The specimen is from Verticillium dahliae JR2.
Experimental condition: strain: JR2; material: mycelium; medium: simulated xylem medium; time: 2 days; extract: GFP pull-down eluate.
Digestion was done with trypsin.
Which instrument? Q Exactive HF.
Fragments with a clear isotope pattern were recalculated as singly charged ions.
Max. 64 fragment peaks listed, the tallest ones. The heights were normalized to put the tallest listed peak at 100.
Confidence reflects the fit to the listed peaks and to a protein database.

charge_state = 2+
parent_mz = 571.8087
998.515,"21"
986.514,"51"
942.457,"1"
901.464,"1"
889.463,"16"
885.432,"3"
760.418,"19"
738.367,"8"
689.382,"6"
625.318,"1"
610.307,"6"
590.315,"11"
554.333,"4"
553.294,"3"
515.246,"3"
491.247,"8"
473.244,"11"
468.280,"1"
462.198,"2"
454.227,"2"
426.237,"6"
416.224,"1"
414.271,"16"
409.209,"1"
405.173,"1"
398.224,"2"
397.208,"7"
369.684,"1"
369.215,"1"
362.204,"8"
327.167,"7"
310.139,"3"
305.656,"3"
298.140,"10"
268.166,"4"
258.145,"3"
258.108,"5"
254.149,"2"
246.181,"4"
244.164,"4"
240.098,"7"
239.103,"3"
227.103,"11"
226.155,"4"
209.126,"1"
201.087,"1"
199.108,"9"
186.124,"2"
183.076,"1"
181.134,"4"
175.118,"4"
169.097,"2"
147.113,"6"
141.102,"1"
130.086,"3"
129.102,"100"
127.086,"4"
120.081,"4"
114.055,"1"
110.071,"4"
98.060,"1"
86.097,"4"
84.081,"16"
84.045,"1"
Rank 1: [+57.0215]-VPEAVVESQK
P(correct): 90%
Modifications: carbamidomethylation on the N-terminus; Elemental formula: C49H83N13O18; Mass error: +4.3 ppm; Backbone bonds with an ion: 8 of 9; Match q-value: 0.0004; Residues the ladder does not order: S8-Q9
What each peak is: 129.102 a1 | 986.514 y9 | 760.418 y7 | 889.463 y8 | 84.081 K-NH3 immonium | 590.315 y5 | 227.103 int PE | 298.140 int PEA | 199.108 int PE-CO | 362.204 y3 | 491.247 y4 | 397.208 int PEAV | 689.382 y6 | 147.113 y1 | 426.237 a4 | 226.155 a2 | 130.086 y1-NH3 | 258.145 y2-NH3 | 553.294 b5 | 454.227 b4 | 254.149 b2 | 625.318 int PEAVVE | 84.045 E-H2O immonium | 201.087 int EA | 183.076 int EA-H2O